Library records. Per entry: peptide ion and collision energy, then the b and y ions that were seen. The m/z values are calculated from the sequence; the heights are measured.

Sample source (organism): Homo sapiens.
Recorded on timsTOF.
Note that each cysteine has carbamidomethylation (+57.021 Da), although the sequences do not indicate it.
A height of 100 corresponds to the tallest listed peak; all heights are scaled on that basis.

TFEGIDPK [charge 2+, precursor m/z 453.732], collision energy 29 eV
244.166[100%] = y2
249.123[86%] = b2
378.166[18%] = b3
472.277[91%] = y4
529.298[47%] = y5
658.341[91%] = y6
805.409[55%] = y7

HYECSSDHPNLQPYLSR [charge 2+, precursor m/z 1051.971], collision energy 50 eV
590.203[79%] = b4
635.351[75%] = y5
763.410[37%] = y6
1016.353[37%] = b8
1087.589[100%] = y9

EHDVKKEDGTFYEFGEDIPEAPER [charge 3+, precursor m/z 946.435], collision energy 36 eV
601.294[48%] = y5
698.347[25%] = y6
725.336[100%] = b12^2
789.857[51%] = b13^2
811.431[24%] = y7
1013.937[63%] = b17^2
1112.522[46%] = y10
1139.533[33%] = b10
1219.045[77%] = b21^2
1259.590[45%] = y11
1332.093[62%] = b23^2

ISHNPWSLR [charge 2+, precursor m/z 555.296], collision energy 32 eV
338.182[61%] = b3
658.367[79%] = y5
772.410[100%] = y6
909.469[55%] = y7
996.501[18%] = y8

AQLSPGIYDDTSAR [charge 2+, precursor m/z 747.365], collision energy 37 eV
200.103[100%] = b2
313.187[56%] = b3
400.219[38%] = b4
434.236[37%] = y4
497.272[56%] = b5
549.263[34%] = y5
554.293[85%] = b6
664.290[6%] = y6
827.353[84%] = y7
830.441[29%] = b8
997.458[53%] = y9
1094.511[47%] = y10
1181.543[29%] = y11
1294.627[13%] = y12

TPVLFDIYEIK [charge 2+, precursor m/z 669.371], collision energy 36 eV
260.197[28%] = y2
298.176[50%] = b3
389.239[13%] = y3
411.260[57%] = b4
552.303[63%] = y4
558.329[13%] = b5
665.387[87%] = y5
673.356[32%] = b6
780.414[51%] = y6
786.440[23%] = b7
927.482[100%] = y7
949.503[9%] = b8
1040.566[74%] = y8
1078.546[13%] = b9
1139.635[26%] = y9
1191.630[8%] = b10
1236.688[8%] = y10

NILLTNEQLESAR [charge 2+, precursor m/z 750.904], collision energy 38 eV
228.134[22%] = b2
246.156[12%] = y2
333.188[18%] = y3
341.218[100%] = b3
454.302[27%] = b4
462.231[22%] = y4
555.350[34%] = b5
575.315[28%] = y5
669.393[8%] = b6
703.373[44%] = y6
798.436[9%] = b7
832.416[46%] = y7
926.494[6%] = b8
946.459[60%] = y8
1039.578[9%] = b9
1047.506[84%] = y9
1160.591[41%] = y10
1255.653[10%] = b11
1273.675[27%] = y11

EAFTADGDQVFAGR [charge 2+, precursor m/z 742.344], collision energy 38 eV
449.203[31%] = b4
450.246[100%] = y4
520.240[41%] = b5
549.314[44%] = y5
635.267[26%] = b6
677.373[37%] = y6
792.400[31%] = y7
849.421[31%] = y8
935.374[18%] = b9
964.448[48%] = y9
1034.443[42%] = b10
1035.485[26%] = y10
1136.533[45%] = y11
1283.601[19%] = y12

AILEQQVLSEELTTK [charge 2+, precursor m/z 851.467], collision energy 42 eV
298.213[96%] = b3
349.208[75%] = y3
427.255[54%] = b4
462.292[91%] = y4
555.314[57%] = b5
591.335[75%] = y5
683.372[39%] = b6
720.377[78%] = y6
782.441[39%] = b7
807.409[100%] = y7
895.525[28%] = b8
920.494[55%] = y8
982.557[45%] = b9
1019.562[78%] = y9
1111.599[25%] = b10
1147.620[39%] = y10
1240.642[7%] = b11
1275.679[36%] = y11
1517.806[16%] = y13

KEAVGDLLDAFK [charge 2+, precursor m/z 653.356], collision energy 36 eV
258.145[47%] = b2
294.181[44%] = y2
329.182[49%] = b3
365.218[54%] = y3
428.250[5%] = b4
480.245[11%] = y4
593.329[27%] = y5
600.299[14%] = b6
706.413[100%] = y6
713.383[28%] = b7
826.467[34%] = b8
878.462[58%] = y8
941.494[27%] = b9
977.530[6%] = y9
1048.567[50%] = y10
1159.599[36%] = b11
1177.610[14%] = y11

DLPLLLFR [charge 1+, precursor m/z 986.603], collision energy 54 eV
322.187[75%] = y2
548.355[10%] = y4
552.339[32%] = b5
665.423[41%] = b6
758.492[31%] = y6
871.576[100%] = y7

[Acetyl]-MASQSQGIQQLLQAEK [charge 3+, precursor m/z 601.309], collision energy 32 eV
415.243[100%] = y7^2
535.814[27%] = y9^2
547.218[27%] = b5
628.354[19%] = y11^2
732.298[58%] = b7
829.478[66%] = y7
845.382[15%] = b8
957.536[38%] = y8
973.441[60%] = b9
1070.620[12%] = y9